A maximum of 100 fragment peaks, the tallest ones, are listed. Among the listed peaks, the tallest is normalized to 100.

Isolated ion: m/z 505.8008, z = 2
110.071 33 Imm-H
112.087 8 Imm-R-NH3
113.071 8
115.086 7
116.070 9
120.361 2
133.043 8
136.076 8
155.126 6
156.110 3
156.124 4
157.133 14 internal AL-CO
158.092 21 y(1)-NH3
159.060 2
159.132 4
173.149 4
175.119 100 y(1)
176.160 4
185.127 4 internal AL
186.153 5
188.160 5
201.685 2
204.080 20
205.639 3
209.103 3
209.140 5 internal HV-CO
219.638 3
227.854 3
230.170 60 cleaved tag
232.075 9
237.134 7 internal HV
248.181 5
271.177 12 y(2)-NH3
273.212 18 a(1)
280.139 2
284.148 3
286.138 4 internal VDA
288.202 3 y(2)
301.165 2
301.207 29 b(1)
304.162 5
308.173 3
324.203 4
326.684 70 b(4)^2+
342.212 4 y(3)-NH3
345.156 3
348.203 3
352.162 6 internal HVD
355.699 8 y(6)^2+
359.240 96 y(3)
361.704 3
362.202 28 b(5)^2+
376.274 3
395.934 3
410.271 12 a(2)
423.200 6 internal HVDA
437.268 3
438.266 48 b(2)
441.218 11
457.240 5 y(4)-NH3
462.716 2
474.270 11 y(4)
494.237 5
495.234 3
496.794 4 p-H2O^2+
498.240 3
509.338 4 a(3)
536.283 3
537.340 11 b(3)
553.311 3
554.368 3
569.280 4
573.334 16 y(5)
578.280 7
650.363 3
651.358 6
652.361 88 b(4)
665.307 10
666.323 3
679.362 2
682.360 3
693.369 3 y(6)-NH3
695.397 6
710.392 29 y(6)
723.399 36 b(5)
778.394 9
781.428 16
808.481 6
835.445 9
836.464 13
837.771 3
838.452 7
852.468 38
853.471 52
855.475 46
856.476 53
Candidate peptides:
1) (tmt)-AHVDALR [near certain, 99%]
PTMs: a TMT 6/10/11-plex tag on the N-terminus
Chemical formula: C41[13C]4H76N13[15N]O12
Mass error: -0.1 ppm
Share of listed intensity explained: 62%
Bond coverage: 6 of 6
Protein match: Apolipoprotein A-I (APOA1, P02647)
Position in protein: 178-184
Species: Homo sapiens
Measured neutral mass: 1009.587 Da

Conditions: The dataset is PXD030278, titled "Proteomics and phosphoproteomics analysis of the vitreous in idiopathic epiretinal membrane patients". The sample was prepared from Homo sapiens. Sample conditions: material: vitreous humor. Proteolysis was carried out with trypsin. MS instrument: Orbitrap Exploris 480 | fragmentation: HCD.